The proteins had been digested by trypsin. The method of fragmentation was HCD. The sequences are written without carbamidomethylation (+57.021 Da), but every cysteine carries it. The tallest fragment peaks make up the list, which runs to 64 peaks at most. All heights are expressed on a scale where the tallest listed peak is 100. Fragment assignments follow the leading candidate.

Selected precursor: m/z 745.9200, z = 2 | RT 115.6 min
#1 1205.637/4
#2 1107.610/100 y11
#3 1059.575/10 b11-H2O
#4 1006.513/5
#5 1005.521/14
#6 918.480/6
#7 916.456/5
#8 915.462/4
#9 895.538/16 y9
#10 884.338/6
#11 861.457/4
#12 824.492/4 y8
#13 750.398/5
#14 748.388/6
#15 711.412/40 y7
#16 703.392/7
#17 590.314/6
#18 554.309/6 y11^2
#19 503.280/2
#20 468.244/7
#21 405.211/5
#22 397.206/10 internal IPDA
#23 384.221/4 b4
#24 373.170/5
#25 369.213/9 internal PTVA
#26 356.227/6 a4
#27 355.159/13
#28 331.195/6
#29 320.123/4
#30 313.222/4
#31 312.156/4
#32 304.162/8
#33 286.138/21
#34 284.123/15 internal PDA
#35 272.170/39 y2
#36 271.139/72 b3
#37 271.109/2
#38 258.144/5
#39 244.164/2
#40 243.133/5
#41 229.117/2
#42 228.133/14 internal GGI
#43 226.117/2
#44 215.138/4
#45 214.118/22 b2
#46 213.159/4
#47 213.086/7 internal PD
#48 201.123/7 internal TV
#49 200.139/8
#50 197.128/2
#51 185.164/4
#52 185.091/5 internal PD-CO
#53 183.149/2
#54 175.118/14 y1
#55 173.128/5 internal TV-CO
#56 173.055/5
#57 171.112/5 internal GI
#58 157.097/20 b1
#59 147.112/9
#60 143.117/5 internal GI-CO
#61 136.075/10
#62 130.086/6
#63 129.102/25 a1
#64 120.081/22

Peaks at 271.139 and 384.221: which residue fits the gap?
Subtraction gives 113.082, which matches the residue mass of leucine or isoleucine (L/I) (113.084).

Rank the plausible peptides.
(+43.01)-LGGIPDALPTVAAPR
ID confidence: firm
Close rivals: none in contention

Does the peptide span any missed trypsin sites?
Zero.

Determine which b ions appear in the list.
b1, b2, b3 and b4.